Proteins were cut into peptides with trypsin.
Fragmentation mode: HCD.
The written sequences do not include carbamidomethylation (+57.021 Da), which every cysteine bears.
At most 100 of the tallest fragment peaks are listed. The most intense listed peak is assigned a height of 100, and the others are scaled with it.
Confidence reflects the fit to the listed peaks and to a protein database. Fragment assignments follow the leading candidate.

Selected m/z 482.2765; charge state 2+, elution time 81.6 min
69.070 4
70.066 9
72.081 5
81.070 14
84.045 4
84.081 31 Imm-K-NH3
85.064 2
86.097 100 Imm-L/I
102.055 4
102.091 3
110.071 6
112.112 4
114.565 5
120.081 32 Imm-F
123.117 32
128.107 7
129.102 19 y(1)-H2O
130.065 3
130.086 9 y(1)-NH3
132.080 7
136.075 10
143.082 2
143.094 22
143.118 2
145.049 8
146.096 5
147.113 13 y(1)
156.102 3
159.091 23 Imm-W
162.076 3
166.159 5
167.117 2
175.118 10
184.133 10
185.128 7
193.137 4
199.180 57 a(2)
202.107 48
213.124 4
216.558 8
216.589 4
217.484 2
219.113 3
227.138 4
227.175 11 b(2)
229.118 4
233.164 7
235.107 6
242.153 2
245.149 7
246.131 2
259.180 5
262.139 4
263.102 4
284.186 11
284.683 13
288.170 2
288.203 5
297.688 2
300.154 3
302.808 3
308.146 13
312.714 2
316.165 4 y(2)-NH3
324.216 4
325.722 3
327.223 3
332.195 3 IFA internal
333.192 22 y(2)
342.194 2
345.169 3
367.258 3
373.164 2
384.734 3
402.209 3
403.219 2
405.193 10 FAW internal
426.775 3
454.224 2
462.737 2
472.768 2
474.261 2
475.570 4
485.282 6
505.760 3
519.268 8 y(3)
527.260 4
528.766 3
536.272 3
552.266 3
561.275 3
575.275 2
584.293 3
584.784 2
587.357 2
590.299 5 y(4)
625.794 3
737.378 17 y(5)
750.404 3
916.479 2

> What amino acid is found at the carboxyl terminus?
Lysine, i.e. K.

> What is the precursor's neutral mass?
Subtract 1.00728 from the m/z and multiply the result by 2: 962.538 Da.

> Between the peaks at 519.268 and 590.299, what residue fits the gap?
The residue mass of alanine (A) is 71.037, which matches the gap of 71.031.

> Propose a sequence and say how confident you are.
IIFAWWK (confidence 0.98)

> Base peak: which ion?
Ion: Imm-L/I. m/z: 86.097. Corresponds to the immonium ion of leucine or isoleucine.

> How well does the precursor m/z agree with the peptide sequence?
Theory gives m/z 482.2762; the error is then +0.7 ppm.

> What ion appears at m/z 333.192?
The peak at m/z 333.192 is y(2): the last 2 residues (WK), charge 1+.

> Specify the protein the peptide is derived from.
RUS family member 1 (Rusf1, A0A0R4J0B5), residues 145 to 151.